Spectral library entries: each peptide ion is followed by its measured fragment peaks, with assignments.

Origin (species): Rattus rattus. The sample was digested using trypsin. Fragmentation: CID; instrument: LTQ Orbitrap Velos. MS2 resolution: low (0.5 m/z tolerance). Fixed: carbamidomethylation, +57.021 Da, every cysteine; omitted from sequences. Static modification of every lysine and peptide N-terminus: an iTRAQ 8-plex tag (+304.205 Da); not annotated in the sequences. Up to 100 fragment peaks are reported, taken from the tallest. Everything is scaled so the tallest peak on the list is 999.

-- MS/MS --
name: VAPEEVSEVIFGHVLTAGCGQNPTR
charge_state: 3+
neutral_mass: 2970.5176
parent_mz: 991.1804
#m/z (Th),intensity,assignment
356.19,44,y3-NH3
373.23,56,y3
376.33,47,a1
404.32,282,b1
405.30,66,b1 isotope
455.20,38,
474.22,43,
475.29,233,b2
476.29,39,b2 isotope
487.23,45,y4
554.23,37,
564.45,58,
622.93,57,
672.39,105,y6
679.42,61,
701.59,56,
706.19,44,
830.53,136,b5
831.59,36,b5 isotope
832.43,115,y7
833.35,49,y7 isotope
836.26,193,
849.33,35,
850.27,264,b13++
851.08,44,
885.65,90,
889.46,525,y8
890.46,266,y8 isotope
891.43,66,
899.77,311,b14++
900.61,84,
929.61,109,b6
930.65,56,b6 isotope
956.39,213,b15++
957.39,73,
960.47,381,y9
961.45,169,y9 isotope
962.51,47,
997.82,74,
998.53,74,b7-H2O
1016.49,35,b7
1033.38,77,
1034.12,45,
1042.90,38,
1061.53,608,y10
1062.53,309,y10 isotope
1063.54,115,
1064.62,38,
1101.32,42,
1145.60,217,b8
1146.62,121,b8 isotope
1147.67,35,
1157.67,47,
1174.53,999,y11
1175.53,607,y11 isotope
1176.57,212,
1243.66,56,
1244.61,234,b9
1245.57,84,b9 isotope
1249.34,167,y23++
1250.12,135,
1250.73,38,
1273.57,349,y12
1274.59,212,y12 isotope
1275.69,136,
1284.86,309,y24++
1285.77,230,
1295.56,40,
1296.62,42,
1300.74,77,
1324.77,44,
1334.36,287,
1335.32,158,
1357.76,255,b10
1358.73,118,b10 isotope
1359.68,39,
1376.88,37,
1377.80,60,
1394.71,55,
1404.95,59,
1405.99,35,
1410.56,103,y13
1411.56,73,y13 isotope
1412.48,53,
1413.71,61,
1414.79,40,
1416.48,43,
1467.62,203,y14
1468.64,178,y14 isotope
1469.69,64,
1504.75,122,b11
1505.82,93,b11 isotope
1561.74,246,b12
1562.70,152,b12 isotope
1563.79,50,
1614.66,206,y15
1615.78,103,y15 isotope
1616.69,75,
1727.74,77,y16
1728.81,55,y16 isotope
Probability correct: 99%

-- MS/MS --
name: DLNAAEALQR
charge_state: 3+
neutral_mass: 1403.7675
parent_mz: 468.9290
#m/z (Th),intensity,assignment
143.16,17,
175.13,100,y1
201.08,86,
228.18,24,
244.18,22,
257.27,18,
267.28,30,
272.19,30,
284.25,17,
286.38,30,
296.29,18,
299.63,37,
303.25,279,y2
304.32,30,
305.32,46,
309.00,31,
315.42,28,
324.33,107,b3++
335.45,20,
337.22,39,
343.38,18,
344.42,152,y6++
347.37,18,
351.00,68,
359.88,999,b4++
370.58,21,
371.31,17,
372.70,112,
373.38,33,
379.75,62,y7++
380.39,34,
381.33,20,
386.17,88,b5-H2O++
386.88,132,
395.25,599,b5++
395.91,215,
398.32,16,
399.26,22,y3-NH3
408.54,16,
410.90,80,
412.50,35,
416.33,461,y3
417.30,77,y3 isotope
418.48,24,
419.38,41,
420.30,143,b1
423.28,17,
424.33,26,
428.15,24,
433.01,31,
434.09,17,
436.96,75,y8++
438.44,17,
440.37,93,
441.38,28,
482.12,18,
486.44,48,
487.31,654,y4
488.34,126,y4 isotope
493.53,32,
495.35,537,b7++
533.15,155,
534.26,24,
546.42,17,
548.36,25,
550.44,51,
551.96,381,b8++
575.10,17,
580.48,35,
581.68,19,
598.34,58,y5-H2O
599.32,53,
600.34,18,
614.29,18,
616.34,864,y5
617.37,210,y5 isotope
646.44,22,
647.38,391,b3
648.37,82,b3 isotope
663.37,36,
669.39,36,y6-H2O
670.35,32,
687.43,391,y6
688.42,125,y6 isotope
700.50,40,b4-H2O
701.40,24,
717.61,35,
718.45,405,b4
719.46,105,b4 isotope
758.48,60,y7
759.55,18,y7 isotope
772.50,42,b5-NH3
776.39,22,
789.53,129,b5
790.55,33,b5 isotope
901.44,17,
918.56,62,b6
919.66,26,b6 isotope
989.60,85,b7
990.57,37,b7 isotope
Probability correct: 99%

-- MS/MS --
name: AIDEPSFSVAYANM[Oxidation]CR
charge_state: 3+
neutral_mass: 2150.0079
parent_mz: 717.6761
#m/z (Th),intensity,assignment
304.34,35,
335.30,140,y2
376.40,59,b1
401.31,88,
415.92,107,y6++ or b5++
418.51,37,
451.50,153,y7++
482.32,146,y3
489.42,160,b2
490.53,34,b2 isotope
492.44,36,
515.15,35,
518.40,33,
523.99,213,
532.41,48,
533.45,39,
558.53,61,
567.51,598,b8-H2O++
570.80,45,
576.50,151,a3 or b8++
589.42,83,
590.40,38,
596.32,866,y4
597.32,220,y4 isotope
598.48,87,
599.39,35,
603.21,54,
604.44,124,b3
605.47,43,b3 isotope
608.22,64,
617.07,999,b9-H2O++
617.95,93,
626.05,137,b9++
645.55,45,
646.61,36,
650.51,45,
652.66,66,
661.60,750,y11++ or b10++
662.55,113,
667.39,719,y5
668.39,193,y5 isotope
669.43,55,
681.61,97,
682.54,46,
690.65,48,
728.83,33,
729.63,33,
732.57,44,
733.53,415,b4
734.53,116,b4 isotope
743.17,371,b11++
744.12,44,
777.88,66,
778.77,235,b12++
779.61,59,
809.37,44,
810.13,37,
813.46,93,y6-NH3
814.61,58,y6-NH3 isotope
823.48,40,
830.46,975,y6
831.48,354,y6 isotope
832.51,88,
833.49,59,
835.74,48,
860.98,54,
866.44,40,
867.41,58,
884.53,102,y7-NH3
899.65,120,b6-H2O
900.69,90,
901.52,776,y7
902.50,284,y7 isotope
903.51,105,
909.30,387,b14++
910.20,129,
917.64,162,b6
923.29,125,
924.19,104,
953.76,55,
954.73,37,
965.79,37,
980.77,37,
988.36,33,
989.32,71,
996.89,34,
1000.52,69,y8
1046.53,44,
1064.63,131,b7
1065.72,52,b7 isotope
1087.51,53,y9
1133.67,379,b8-H2O
1134.65,198,b8-H2O isotope
1135.70,33,
1151.65,107,b8
1152.56,43,b8 isotope
1250.66,82,b9
1251.70,35,b9 isotope
1321.70,90,y11
1322.70,74,y11 isotope
Probability correct: 99%

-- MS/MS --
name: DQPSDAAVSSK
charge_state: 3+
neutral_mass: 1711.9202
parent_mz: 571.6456
#m/z (Th),intensity,assignment
175.25,91,
184.22,52,
186.11,291,
187.18,50,
188.13,308,
201.20,79,
203.24,43,
219.34,73,
244.29,87,
260.85,47,
271.34,66,
279.34,70,
288.32,617,
289.33,167,
305.36,47,
313.24,44,
317.30,236,
318.26,46,
321.35,109,
329.39,101,
335.38,49,
345.42,48,
371.31,51,
373.35,247,
374.39,97,
375.39,135,
376.48,50,
377.33,202,
378.34,55,
391.40,146,
395.31,396,
396.32,62,
407.31,70,
420.36,143,b1
421.45,41,b1 isotope
424.21,92,b5++
431.41,54,
433.37,57,
442.28,62,
450.51,88,
451.38,999,y1
452.31,154,y1 isotope
459.88,384,b6++
462.27,54,
466.40,49,
467.62,50,
468.32,43,
495.43,840,b7++
502.29,67,
504.41,217,
505.45,86,
513.53,219,
518.24,42,
520.43,111,a2 or y2-H2O
526.61,72,
531.44,48,
534.59,50,
535.51,98,
537.34,46,
538.38,559,y2
539.41,114,y2 isotope
541.36,102,
542.28,41,
548.35,126,b2
578.73,57,
579.53,89,b9-H2O++
580.37,142,
581.39,49,
582.45,88,
588.50,304,b9++
589.44,340,
590.55,91,
607.44,47,y3-H2O
623.05,155,b10-H2O++
624.36,72,
625.47,845,y3
626.45,156,y3 isotope
638.41,58,
676.48,41,
677.41,41,
688.55,50,
691.51,473,
692.50,157,
704.97,76,
705.77,43,
724.55,155,y4
747.59,307,
748.58,168,
751.61,61,
765.55,65,
766.60,42,
769.51,68,
825.57,81,
836.57,77,
853.51,318,
854.47,165,
855.61,57,
918.67,101,b6
989.63,366,b7
990.60,89,b7 isotope
Probability correct: 99%

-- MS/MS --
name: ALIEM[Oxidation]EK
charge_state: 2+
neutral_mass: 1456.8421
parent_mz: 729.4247
#m/z (Th),intensity,assignment
219.22,34,
304.32,19,
305.28,38,
376.36,164,b1
388.35,23,
404.48,15,
418.37,54,
451.42,124,y1
452.36,34,y1 isotope
461.41,30,a2
489.38,182,b2
490.40,17,b2 isotope
517.21,15,
522.38,18,
562.43,15,
565.42,19,
574.52,23,a3
580.38,25,y2
592.37,17,
602.49,116,b3
603.45,23,b3 isotope
614.63,23,
638.44,20,
648.58,21,
654.28,15,
662.51,15,
663.50,65,
664.52,43,
665.47,21,
676.72,28,
678.42,17,
688.66,27,
693.36,20,
697.38,999,
698.02,325,
700.24,17,
701.38,14,
703.75,20,
731.60,42,b4
743.56,15,
774.53,17,
780.49,17,
792.54,80,
793.60,22,
814.61,19,
838.48,21,y4-H2O
849.76,16,
850.59,14,
856.54,76,y4
857.55,18,y4 isotope
864.42,31,
865.56,17,
878.60,18,
893.70,24,
905.66,72,
906.70,19,
925.97,16,
936.58,14,
939.68,16,
943.66,38,
961.72,16,
968.80,16,
969.62,108,y5
970.59,33,y5 isotope
1006.66,50,
1007.65,58,b6
1018.67,59,
1019.76,28,
1024.72,23,
1039.65,16,
1040.63,18,
1082.68,65,y6
1083.66,28,y6 isotope
1088.77,20,
1089.69,204,
1090.75,77,
1135.73,34,
1151.66,27,
1152.69,67,
1153.67,305,
1154.68,90,
1173.72,27,
1174.61,20,
1175.71,55,
1176.64,16,
1235.64,29,
1236.67,15,
1237.69,51,
1238.68,39,
1239.63,91,
1240.71,28,
1249.78,15,
1251.84,21,
1294.84,14,
1309.64,20,
1311.79,24,
1312.84,17,
1313.71,25,
1314.80,17,
1315.76,26,
Probability correct: 99%